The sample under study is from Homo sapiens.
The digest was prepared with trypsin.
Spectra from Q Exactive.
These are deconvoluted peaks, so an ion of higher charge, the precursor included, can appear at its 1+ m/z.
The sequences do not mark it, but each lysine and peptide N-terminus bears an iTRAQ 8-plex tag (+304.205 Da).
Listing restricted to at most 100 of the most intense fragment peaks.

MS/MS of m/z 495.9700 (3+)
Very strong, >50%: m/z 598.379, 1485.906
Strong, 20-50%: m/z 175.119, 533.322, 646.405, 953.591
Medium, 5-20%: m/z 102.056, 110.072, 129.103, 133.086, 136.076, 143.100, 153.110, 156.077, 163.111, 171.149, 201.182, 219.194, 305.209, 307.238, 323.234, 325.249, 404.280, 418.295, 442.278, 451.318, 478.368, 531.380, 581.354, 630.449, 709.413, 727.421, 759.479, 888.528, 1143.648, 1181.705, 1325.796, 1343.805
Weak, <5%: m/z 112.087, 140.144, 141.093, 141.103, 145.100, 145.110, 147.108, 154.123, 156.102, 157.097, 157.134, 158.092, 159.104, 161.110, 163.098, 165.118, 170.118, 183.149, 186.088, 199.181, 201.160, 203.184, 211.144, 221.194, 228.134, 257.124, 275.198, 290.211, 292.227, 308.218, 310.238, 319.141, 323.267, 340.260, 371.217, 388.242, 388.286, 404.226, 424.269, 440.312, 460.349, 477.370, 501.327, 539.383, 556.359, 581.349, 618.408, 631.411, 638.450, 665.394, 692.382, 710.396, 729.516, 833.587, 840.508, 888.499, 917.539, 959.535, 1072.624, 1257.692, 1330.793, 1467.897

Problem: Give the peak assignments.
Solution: precursor = 1485.906, y5 = 598.379, b2 = 533.322, b3 = 646.405, y8 = 953.591, y1 = 175.119, y5-17 = 581.354, b1 = 418.295, b4 = 759.479, b5 = 888.528, y6 = 727.421, imm. E = 102.056, y6-18 = 709.413, internal-PLGR = 424.269, y3-17 = 371.217, y6-17 = 710.396, imm. R-17 = 112.087, y3 = 388.242, y4 = 501.327, a3 = 618.408, y7 = 840.508, y1-17 = 158.092

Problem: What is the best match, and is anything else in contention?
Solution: LDLLEPLGRR
Chance of being right: 0.99

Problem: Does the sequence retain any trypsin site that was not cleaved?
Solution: The number of missed sites is 1: after R9.

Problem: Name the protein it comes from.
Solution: Spectrin beta chain, erythrocytic (SPTB, P11277), residues 1461 to 1470.